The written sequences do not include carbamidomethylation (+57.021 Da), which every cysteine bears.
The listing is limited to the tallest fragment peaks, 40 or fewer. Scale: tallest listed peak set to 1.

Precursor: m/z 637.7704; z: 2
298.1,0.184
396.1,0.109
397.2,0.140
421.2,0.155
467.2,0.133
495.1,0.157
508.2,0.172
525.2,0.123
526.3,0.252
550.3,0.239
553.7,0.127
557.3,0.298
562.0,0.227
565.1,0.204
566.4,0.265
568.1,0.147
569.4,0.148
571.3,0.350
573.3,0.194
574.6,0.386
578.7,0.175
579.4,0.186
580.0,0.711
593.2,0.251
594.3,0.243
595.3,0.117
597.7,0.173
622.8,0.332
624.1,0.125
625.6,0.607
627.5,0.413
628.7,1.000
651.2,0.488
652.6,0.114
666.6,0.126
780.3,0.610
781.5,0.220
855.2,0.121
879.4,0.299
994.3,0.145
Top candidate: S(+79.97)IDVETEVM(+15.99)R
How sure: confident
Formula: C48H84N13O23PS
Explained intensity: 40%
Backbone bonds with an ion: 6 of 9
Protein: Rho GTPase-activating protein 30 (Arhgap30, Q640N3)
Position in protein: 842-851
Taxon: Mus musculus
Measured neutral mass: 1273.526 Da
Order not shown by the fragments: S1-I2, V8-R10
Explained peaks: b3-H3PO4 at 298.1; b3 at 396.1; b4-H3PO4 at 397.2; y3 at 421.2; a4 at 467.2; b4 at 495.1; b5-H3PO4 at 526.3; y4 at 550.3; b5 at 624.1; prec-H2O++ at 628.7; y5 at 651.2; y6 at 780.3; b8-H3PO4 at 855.2; y7 at 879.4; y8 at 994.3

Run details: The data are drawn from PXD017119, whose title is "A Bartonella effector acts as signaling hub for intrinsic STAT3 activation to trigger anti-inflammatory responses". The sample comes from Mus musculus. Mouse dendritic-like JAWS II cells were induced to express GFP-fused Bartonella henselae effector BepD constructs. Phosphoproteomics was used to identify signaling changes, including STAT3 stimulation. Conditions of this sample: strain: JAWS II; extract: TiO2 phosphopeptide enrichment. For these measurements the instrument was LTQ Orbitrap Elite. Expect fragment mass errors of up to 0.5 m/z.